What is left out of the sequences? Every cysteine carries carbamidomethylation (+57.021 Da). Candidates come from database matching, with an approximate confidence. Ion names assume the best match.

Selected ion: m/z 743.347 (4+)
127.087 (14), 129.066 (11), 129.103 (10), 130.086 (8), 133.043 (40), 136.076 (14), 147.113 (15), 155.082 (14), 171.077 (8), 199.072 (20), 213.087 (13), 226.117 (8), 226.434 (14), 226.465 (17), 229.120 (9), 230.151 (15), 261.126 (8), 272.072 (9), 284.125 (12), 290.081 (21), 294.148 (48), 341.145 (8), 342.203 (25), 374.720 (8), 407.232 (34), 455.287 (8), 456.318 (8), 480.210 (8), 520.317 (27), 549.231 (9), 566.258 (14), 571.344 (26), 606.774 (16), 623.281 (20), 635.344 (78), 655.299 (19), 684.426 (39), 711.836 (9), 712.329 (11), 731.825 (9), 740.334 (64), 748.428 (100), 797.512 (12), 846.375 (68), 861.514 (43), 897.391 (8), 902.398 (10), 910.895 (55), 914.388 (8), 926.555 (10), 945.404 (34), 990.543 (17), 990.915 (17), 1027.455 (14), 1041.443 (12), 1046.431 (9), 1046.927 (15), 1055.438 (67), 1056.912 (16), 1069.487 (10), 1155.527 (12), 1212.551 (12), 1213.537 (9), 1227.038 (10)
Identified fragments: 127.09 (a2+) | 129.10 (y1-H2O+) | 130.09 (y1-NH3+) | 133.04 (imm C(cam)) | 147.11 (y1+) | 155.08 (b2+) | 171.08 (internal P(ox)G) | 213.09 (internal PD) | 226.12 (internal PQ) | 229.12 (internal LD) | 230.15 (y2-CH4SO+) | 261.13 (internal IM(ox)) | 272.07 (internal EC-H2O) | 284.13 (b3+) | 290.08 (internal EC) | 294.15 (y2+) | 341.15 (b4+) | 342.20 (internal ILD) | 374.72 (y6++) | 407.23 (y3+) | 455.29 (internal ILDI) | 456.32 (y4-CH4SO+) | 480.21 (internal PP(ox)GPD) | 520.32 (y4+) | 549.23 (b6-NH3+) | 566.26 (b6+) | 571.34 (y5-CH4SO+) | 606.77 (b13++) | 623.28 (b7+) | 635.34 (y5+) | 655.30 (b14++) | 684.43 (y6-CH4SO+) | 711.84 (b15++) | 731.83 (b16-NH3++) | 740.33 (b16++) | 748.43 (y6+) | 797.51 (y7-CH4SO+) | 846.38 (b18++) | 861.51 (y7+) | 902.40 (b19-NH3++) | 910.90 (b19++) | 926.56 (y8-CH4SO+) | 990.54 (y8+) | 990.92 (b20++) | 1027.46 (b11+) | 1046.43 (b21-H2O++) | 1046.93 (b21-NH3++) | 1055.44 (b21++) | 1069.49 (y19++) | 1155.53 (b12+) | 1212.55 (b13+)
Possible sequences: {"GPEGPQGPP(ox)GHQGPP(ox)GPDECEILDIIM(ox)K": 0.65}
Neutral mass: 2969.359 Da

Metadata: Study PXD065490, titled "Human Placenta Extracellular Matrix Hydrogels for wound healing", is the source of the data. The analysed material came from Homo sapiens. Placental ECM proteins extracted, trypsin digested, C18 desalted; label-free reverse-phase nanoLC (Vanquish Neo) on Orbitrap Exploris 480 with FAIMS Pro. Proteins were cut into peptides with trypsin. The instrument used was Orbitrap Exploris 480.